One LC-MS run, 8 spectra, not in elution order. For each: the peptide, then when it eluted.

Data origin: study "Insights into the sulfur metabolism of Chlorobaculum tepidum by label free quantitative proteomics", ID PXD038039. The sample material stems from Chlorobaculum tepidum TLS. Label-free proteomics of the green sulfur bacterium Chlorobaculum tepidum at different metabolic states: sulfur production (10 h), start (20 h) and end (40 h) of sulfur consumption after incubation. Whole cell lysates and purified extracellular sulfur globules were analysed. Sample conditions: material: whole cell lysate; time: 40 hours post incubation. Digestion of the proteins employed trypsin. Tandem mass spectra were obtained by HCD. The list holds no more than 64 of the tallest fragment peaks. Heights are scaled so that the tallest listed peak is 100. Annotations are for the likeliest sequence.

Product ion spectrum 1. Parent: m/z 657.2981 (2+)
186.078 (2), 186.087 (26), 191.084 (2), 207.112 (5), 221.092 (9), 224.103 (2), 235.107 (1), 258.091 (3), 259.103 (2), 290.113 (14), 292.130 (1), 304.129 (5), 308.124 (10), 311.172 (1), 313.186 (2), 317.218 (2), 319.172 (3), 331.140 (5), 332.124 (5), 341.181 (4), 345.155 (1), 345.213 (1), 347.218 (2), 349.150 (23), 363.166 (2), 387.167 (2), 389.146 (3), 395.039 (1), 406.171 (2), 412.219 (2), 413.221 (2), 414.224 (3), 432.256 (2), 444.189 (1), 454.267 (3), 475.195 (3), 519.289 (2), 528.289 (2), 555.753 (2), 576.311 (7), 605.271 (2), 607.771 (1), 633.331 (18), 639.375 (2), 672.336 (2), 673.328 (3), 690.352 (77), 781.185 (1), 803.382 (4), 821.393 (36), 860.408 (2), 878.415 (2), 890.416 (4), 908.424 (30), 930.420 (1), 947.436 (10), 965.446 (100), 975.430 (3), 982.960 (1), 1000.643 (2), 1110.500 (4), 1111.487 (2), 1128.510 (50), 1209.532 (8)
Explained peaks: y3 at 319.172, y4 at 432.256, y5 at 519.289, y6 at 576.311, y7 at 633.331, y8 at 690.352, y9 at 821.393, y10 at 908.424, y11 at 965.446, y12 at 1128.510, b2 at 186.087, b3 at 349.150, b4 at 406.171, y8-H2O at 672.336, y8-NH3 at 673.328, y9-H2O at 803.382, y10-H2O at 890.416, y11-H2O at 947.436, y12-H2O at 1110.500, y12-NH3 at 1111.487, y12-H2O 2+ at 555.753, b3-H2O at 331.140, b3-NH3 at 332.124, b4-NH3 at 389.146, b5-H2O at 475.195, internal AY-CO at 207.112, internal YG at 221.092, internal AY at 235.107, internal GGGS at 259.103, internal YGS-H2O at 290.113, internal AYG at 292.130, internal YGS at 308.124
Candidates:
#1 NAYGSMGGGSLRGS: 0.99
tR = 59.7 min

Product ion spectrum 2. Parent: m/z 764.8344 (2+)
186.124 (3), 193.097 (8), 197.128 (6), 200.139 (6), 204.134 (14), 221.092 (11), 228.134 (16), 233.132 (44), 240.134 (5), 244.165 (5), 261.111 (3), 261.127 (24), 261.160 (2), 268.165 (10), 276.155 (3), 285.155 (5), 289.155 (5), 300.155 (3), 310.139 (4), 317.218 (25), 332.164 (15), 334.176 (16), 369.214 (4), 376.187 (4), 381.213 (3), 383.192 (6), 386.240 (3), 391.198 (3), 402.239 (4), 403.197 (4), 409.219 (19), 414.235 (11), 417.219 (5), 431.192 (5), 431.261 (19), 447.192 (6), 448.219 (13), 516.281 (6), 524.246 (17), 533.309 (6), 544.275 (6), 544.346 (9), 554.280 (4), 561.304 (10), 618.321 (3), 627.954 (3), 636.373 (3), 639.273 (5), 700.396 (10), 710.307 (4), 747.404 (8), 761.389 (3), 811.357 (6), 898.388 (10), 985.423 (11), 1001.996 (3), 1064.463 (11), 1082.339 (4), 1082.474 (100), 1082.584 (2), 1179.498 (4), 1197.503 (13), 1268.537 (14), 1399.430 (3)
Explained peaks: y3 at 409.219, y4 at 524.246, y5 at 639.273, y6 at 710.307, y7 at 811.357, y8 at 898.388, y9 at 985.423, y10 at 1082.474, y11 at 1197.503, y12 at 1268.537, b2 at 261.127, b3 at 332.164, b4 at 447.192, y10-H2O at 1064.463, y11-H2O at 1179.498, b2-CH4SO at 197.128, b3-CH4SO at 268.165, b4-CH4SO at 383.192, a2 at 233.132, internal LAD at 300.155
Candidates:
#1 M(ox)LADPSSTADDFSR: 0.99
tR = 77.2 min

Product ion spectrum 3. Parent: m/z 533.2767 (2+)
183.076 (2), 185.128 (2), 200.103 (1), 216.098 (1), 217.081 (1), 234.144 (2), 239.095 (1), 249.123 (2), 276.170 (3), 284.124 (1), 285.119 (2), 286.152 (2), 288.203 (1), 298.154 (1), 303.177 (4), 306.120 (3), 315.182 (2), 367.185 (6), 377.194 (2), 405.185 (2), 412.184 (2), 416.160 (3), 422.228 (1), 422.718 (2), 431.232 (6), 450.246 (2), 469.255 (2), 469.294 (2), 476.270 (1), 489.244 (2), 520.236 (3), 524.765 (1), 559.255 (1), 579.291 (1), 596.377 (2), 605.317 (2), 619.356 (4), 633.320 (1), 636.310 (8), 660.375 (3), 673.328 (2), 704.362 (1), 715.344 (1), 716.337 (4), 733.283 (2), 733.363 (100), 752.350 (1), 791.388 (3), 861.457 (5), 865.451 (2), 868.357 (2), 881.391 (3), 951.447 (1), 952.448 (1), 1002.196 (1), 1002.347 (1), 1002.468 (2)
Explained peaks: y3 at 450.246, y4 at 579.291, y5 at 636.310, y6 at 733.363, y6 2+ at 367.185, y7 at 861.457, y7 2+ at 431.232, y6-NH3 at 716.337, y7-H2O 2+ at 422.228, y7-NH3 2+ at 422.718, b3-H2O at 315.182, b5-H2O at 469.255, parent-NH3 2+ at 524.765, internal FK at 276.170, internal PGE at 284.124, internal PGEQ at 412.184, internal PGEQF at 559.255
Candidates:
#1 GFKPGEQFR: 0.95
tR = 66.2 min

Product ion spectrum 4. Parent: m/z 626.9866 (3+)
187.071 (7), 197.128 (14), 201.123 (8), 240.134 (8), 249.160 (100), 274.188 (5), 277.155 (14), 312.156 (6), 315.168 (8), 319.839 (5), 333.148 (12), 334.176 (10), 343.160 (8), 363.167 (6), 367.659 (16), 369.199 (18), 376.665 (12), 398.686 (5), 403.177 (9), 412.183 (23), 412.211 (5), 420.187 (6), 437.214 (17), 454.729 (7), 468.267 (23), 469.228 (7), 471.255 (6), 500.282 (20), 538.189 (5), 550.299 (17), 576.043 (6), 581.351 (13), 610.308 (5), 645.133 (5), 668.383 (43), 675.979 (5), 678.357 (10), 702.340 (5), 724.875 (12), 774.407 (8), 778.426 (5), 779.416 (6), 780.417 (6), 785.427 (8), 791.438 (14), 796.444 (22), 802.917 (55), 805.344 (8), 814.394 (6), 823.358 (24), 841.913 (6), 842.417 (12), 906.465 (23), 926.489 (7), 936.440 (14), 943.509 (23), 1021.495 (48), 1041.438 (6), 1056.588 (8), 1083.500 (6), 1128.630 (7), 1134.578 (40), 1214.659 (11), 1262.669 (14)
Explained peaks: y3 at 369.199, y4 at 468.267, y5 at 581.351, y6 at 668.383, y7 at 796.444, y8 at 943.509, y9 at 1056.588, y11 at 1214.659, y15 2+ at 841.913, b2 at 197.128, b3 at 312.156, b6 2+ at 333.148, b7 2+ at 376.665, b8 at 823.358, b8 2+ at 412.183, b9 at 936.440, b10 at 1083.500, y7-H2O at 778.426, y7-NH3 at 779.416, y8-NH3 at 926.489, b7-H2O 2+ at 367.659, b8-H2O at 805.344, b8-H2O 2+ at 403.177, internal FQS at 363.167
Candidates:
#1 PVDSEHSAIFQSLVGHR: 0.99
tR = 145.6 min

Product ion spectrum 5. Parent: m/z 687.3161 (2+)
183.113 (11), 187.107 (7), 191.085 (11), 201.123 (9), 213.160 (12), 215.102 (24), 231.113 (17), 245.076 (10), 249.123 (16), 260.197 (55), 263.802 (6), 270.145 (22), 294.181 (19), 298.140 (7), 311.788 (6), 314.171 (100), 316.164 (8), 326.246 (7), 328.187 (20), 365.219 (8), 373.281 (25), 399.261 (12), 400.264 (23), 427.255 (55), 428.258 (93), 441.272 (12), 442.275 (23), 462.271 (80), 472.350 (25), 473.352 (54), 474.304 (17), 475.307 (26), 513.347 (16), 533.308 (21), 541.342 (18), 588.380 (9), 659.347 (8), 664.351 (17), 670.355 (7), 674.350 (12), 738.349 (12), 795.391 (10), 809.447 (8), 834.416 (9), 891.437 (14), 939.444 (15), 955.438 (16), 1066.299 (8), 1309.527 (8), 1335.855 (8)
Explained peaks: y2 at 294.181, y3 at 365.219, y4 at 462.271, y5 at 533.308, y6 at 664.351, y7 at 795.391, y9 at 939.444, b2 at 201.123, b2-H2O at 183.113, b3-H2O at 270.145, internal PAF at 316.164
Candidates:
#1 ISSM(ox)GSMMAPAFK: 0.95
tR = 94.3 min

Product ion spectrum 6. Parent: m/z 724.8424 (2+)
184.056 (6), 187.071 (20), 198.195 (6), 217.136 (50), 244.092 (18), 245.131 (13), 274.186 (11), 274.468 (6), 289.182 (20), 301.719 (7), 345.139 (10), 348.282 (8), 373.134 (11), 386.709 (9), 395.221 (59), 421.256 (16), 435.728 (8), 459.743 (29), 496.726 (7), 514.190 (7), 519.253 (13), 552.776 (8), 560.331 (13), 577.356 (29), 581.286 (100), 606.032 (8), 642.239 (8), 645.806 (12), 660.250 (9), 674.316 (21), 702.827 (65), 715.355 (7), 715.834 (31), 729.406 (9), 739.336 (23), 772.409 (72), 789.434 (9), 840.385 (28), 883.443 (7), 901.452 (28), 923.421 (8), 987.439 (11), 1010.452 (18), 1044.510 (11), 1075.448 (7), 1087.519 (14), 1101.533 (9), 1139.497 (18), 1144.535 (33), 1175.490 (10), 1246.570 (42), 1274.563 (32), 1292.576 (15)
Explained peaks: y2 at 274.186, y3 at 421.256, y4 at 577.356, y6 at 789.434, y6 2+ at 395.221, y7 2+ at 459.743, y9 2+ at 552.776, y10 2+ at 581.286, y11 2+ at 645.806, y12 2+ at 674.316, b4 at 345.139, b7 at 660.250, b11 at 1175.490, b12 at 1274.563, y4-NH3 at 560.331, y6-NH3 at 772.409, y6-NH3 2+ at 386.709, y7-NH3 at 901.452, y9-NH3 at 1087.519, y10-NH3 at 1144.535, b7-H2O at 642.239, a12 at 1246.570, parent-H2O 2+ at 715.834, internal GE at 187.071, internal GEG at 244.092, internal EGGE at 373.134
Candidates:
#1 TGEGGEEPDRFVR: 0.99
tR = 57.2 min

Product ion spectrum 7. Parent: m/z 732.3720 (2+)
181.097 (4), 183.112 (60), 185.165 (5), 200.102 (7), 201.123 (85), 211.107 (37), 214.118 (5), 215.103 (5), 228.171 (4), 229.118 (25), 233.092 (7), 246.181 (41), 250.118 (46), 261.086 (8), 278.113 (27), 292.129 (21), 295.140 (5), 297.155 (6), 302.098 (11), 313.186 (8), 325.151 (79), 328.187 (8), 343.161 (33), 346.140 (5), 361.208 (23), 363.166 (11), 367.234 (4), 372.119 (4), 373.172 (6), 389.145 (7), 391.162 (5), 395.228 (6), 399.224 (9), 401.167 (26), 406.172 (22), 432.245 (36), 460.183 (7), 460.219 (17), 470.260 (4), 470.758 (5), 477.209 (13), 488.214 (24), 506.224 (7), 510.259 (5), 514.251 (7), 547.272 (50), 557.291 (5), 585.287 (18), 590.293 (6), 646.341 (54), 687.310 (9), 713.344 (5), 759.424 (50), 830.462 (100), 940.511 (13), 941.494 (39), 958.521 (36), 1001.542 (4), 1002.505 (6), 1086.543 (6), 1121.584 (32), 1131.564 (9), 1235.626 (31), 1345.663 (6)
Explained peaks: y2 at 246.181, y3 at 361.208, y4 at 432.245, y5 at 547.272, y6 at 646.341, y7 at 759.424, y8 at 830.462, y9 at 958.521, y10 at 1121.584, y11 at 1235.626, b2 at 229.118, b3 at 343.161, b4 at 506.224, y2-H2O at 228.171, y9-H2O at 940.511, y9-NH3 at 941.494, y9-H2O 2+ at 470.758, b2-H2O at 211.107, b3-H2O at 325.151, b4-H2O at 488.214, b6-H2O at 687.310, a2 at 201.123, internal QA at 200.102, internal VN at 214.118, internal VD at 215.103, internal NY-CO at 250.118, internal NY at 278.113, internal YQ at 292.129, internal DAD at 302.098, internal QAL at 313.186, internal LVD at 328.187, internal YQA at 363.166, internal ALVD at 399.224, internal VDAD at 401.167, internal NYQ at 406.172, internal NYQA at 477.209
Candidates:
#1 EVNYQALVDADVK: 0.99
tR = 109.6 min

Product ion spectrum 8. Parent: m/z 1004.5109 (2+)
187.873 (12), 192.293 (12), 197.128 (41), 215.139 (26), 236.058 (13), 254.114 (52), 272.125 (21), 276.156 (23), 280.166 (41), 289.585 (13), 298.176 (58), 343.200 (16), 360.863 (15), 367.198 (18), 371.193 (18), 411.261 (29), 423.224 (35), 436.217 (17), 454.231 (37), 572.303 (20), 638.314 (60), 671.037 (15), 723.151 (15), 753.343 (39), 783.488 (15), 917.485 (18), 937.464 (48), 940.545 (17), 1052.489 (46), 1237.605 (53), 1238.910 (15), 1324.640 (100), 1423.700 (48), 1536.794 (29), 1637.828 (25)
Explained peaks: y2 at 276.156, y3 at 423.224, y5 at 638.314, y6 at 753.343, y8 at 937.464, y9 at 1052.489, y11 at 1237.605, y12 at 1324.640, y13 at 1423.700, y14 at 1536.794, y15 at 1637.828, y17 2+ at 917.485, b3 at 272.125, b4 at 371.193, b3-H2O at 254.114, b5-H2O at 454.231, a4 at 343.200, internal PV at 197.128, internal TL at 215.139, internal PVT-H2O at 280.166, internal PVT at 298.176, internal PVTL at 411.261
Candidates:
#1 SSPVTLVSGKDALDSQFEK: 0.99
tR = 129.9 min